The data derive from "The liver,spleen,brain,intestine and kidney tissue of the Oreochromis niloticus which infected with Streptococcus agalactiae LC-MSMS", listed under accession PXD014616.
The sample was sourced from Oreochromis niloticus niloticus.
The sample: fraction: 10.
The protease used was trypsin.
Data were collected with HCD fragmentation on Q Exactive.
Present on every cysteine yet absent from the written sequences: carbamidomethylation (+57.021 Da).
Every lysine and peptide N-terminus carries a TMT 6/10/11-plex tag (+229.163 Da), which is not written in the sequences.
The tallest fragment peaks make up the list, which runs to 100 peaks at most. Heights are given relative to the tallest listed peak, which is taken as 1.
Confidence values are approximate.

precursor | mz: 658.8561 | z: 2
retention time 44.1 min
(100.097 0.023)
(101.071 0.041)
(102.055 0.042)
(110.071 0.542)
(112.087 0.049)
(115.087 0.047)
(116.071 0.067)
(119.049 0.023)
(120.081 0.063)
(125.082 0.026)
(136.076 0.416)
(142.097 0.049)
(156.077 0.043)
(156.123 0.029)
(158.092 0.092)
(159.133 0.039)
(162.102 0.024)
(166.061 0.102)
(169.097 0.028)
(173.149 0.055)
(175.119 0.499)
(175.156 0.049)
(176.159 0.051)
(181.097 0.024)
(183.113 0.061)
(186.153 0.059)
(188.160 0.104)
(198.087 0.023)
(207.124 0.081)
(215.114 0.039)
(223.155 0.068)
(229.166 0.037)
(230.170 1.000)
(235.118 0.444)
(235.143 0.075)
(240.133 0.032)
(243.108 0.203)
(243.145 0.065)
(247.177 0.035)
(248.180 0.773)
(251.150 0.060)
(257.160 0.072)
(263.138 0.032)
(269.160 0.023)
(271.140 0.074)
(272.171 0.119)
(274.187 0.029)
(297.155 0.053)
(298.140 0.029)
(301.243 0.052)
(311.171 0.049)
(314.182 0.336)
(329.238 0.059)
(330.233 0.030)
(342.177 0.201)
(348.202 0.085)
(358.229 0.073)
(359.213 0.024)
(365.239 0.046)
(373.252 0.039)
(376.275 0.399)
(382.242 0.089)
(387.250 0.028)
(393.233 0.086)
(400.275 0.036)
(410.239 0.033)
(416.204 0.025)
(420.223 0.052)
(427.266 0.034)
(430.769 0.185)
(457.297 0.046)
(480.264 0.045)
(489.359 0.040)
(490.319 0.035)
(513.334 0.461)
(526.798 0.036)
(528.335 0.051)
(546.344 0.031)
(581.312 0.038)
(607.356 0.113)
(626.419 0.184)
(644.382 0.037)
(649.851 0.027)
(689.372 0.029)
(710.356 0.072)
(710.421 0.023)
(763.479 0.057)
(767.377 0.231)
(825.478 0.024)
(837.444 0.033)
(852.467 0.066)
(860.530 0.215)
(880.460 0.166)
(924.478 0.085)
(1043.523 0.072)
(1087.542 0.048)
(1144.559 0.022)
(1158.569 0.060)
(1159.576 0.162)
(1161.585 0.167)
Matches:
1. YSTEGIYVR | 0.99
Calculated mass: 1315.6975 Da
Share of listed intensity explained: 31%
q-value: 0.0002
Protein match: Tapasin-related protein (dhrs13b.2, I3JXV7)
Position in protein: 98-106
Precursor neutral mass: 1315.698 Da
Residues the ladder does not order: none
Peak assignments: [(102.06, "E immonium"), (112.09, "R-NH3 immonium"), (136.08, "Y immonium"), (158.09, "y1-NH3"), (175.12, "y1"), (230.17, "cleaved tag"), (257.16, "y2-NH3"), (274.19, "y2"), (365.24, "a1"), (393.23, "b1"), (420.22, "y3-NH3"), (480.26, "b2"), (581.31, "b3"), (607.36, "y5"), (649.85, "precursor-H2O 2+"), (710.36, "b4"), (767.38, "b5"), (837.44, "y7"), (852.47, "a6"), (880.46, "b6"), (924.48, "y8"), (1043.52, "b7")]